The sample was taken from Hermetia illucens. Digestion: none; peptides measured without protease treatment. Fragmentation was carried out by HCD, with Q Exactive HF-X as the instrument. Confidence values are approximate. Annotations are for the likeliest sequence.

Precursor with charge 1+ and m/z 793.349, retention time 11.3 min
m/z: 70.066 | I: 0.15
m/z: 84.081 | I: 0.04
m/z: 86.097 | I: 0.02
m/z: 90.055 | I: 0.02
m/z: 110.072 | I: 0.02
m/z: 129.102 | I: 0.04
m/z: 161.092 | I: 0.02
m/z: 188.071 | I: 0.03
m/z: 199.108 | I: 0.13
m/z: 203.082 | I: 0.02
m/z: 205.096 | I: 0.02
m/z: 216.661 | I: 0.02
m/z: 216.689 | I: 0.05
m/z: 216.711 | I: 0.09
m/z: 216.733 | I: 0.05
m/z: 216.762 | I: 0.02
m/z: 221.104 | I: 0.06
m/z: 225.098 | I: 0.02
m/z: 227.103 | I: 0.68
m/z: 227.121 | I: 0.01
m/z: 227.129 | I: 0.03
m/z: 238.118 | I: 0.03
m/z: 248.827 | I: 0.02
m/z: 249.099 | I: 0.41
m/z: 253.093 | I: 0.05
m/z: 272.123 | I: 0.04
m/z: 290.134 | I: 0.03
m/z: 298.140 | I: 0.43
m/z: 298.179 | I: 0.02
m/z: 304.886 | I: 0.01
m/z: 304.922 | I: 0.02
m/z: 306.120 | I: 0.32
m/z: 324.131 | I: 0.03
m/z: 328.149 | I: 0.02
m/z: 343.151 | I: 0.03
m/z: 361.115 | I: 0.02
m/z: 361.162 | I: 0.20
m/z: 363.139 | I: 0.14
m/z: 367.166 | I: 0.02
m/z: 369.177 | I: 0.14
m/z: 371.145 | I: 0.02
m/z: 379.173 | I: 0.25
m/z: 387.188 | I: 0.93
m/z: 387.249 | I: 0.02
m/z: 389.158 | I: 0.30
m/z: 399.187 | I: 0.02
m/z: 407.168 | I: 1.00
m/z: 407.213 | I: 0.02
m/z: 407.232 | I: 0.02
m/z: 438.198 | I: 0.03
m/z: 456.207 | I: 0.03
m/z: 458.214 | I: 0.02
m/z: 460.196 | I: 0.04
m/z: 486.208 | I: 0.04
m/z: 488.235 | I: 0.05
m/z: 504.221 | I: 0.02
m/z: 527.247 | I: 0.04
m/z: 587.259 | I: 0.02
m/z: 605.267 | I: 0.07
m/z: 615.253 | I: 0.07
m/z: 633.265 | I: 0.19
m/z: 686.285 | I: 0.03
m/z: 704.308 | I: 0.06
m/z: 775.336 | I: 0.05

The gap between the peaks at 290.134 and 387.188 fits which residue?
The spacing comes out at 97.054. That corresponds to proline (P), residue mass 97.053.

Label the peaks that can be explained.
70.066 is imm. P, 90.055 is y1, 110.072 is imm. H, 161.092 is y2, 199.108 is internal-TP, 221.104 is a2, 227.103 is internal-PE, 249.099 is b2, 272.123 is y3-H2O, 290.134 is y3, 298.140 is internal-PEA, 306.120 is b3, 328.149 is internal-TPE, 369.177 is y4-H2O, 379.173 is a4, 387.188 is y4, 389.158 is b4-H2O, 399.187 is internal-TPEA, 407.168 is b4, 486.208 is b5-H2O, 488.235 is y5, 504.221 is b5, 527.247 is y6-H2O, 605.267 is a6, 615.253 is b6-H2O, 633.265 is b6, 686.285 is b7-H2O, 704.308 is b7, 775.336 is precursor-H2O

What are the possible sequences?
(pyro)-QHGTPEAA (0.99)

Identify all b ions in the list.
b2, b3, b4, b5, b6 and b7.